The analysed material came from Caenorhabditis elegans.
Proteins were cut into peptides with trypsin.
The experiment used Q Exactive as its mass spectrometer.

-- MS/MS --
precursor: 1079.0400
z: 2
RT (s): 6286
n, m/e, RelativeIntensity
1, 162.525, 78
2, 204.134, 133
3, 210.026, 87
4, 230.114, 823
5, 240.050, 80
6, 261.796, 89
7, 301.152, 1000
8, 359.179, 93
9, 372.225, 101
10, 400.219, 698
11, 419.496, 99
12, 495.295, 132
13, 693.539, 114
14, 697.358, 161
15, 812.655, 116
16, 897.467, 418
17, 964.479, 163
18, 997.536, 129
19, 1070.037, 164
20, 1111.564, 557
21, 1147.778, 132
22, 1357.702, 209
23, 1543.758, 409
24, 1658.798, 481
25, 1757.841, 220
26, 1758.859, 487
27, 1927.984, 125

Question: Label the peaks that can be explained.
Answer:
204.134,y2
495.295,y4
697.358,y6
897.467,y8
1111.564,y10
1357.702,y12
1543.758,y14
1658.798,y15
1757.841,y16
1927.984,y18
964.479,y18++
230.114,b2
301.152,b3
400.219,b4
372.225,a4
1070.037,precursor-H2O++

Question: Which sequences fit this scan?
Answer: TQAVVDGEFVDVSLSDYKGK
How sure: 0.99
Alternative assignments: none in contention

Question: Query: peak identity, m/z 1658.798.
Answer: The annotation at m/z 1658.798 is y15, which stands for the last 15 residues (DGEFVDVSLSDYKGK), charge 1+.

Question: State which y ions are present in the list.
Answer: y2, y4, y6, y8, y10, y12, y14, y15, y16 and y18.